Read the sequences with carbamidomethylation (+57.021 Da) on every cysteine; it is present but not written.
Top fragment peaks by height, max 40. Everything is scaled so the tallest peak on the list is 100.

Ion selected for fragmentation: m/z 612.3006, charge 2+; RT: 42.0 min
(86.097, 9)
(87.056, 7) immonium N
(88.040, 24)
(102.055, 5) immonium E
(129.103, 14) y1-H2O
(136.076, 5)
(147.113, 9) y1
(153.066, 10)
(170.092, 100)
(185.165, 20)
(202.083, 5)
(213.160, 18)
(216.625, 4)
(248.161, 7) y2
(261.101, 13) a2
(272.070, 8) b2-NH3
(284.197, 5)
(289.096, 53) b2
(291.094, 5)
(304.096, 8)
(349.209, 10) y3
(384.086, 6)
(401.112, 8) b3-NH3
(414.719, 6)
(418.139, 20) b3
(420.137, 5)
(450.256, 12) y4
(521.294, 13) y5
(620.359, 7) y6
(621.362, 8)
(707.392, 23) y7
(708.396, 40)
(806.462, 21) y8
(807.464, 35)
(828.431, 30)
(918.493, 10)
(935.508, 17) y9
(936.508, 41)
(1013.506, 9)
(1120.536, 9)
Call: (+43.01)-NMEVSVATTTK - 60% or anything else - 40%
Observed mass: 1222.587 Da

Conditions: The sample comes from Homo sapiens. Experimental condition: material: wound fluid; clinical group: fingertip amputation wound; treatment: silicone finger cap. The digest was prepared with trypsin. Measurements were performed with Q Exactive HF as the instrument.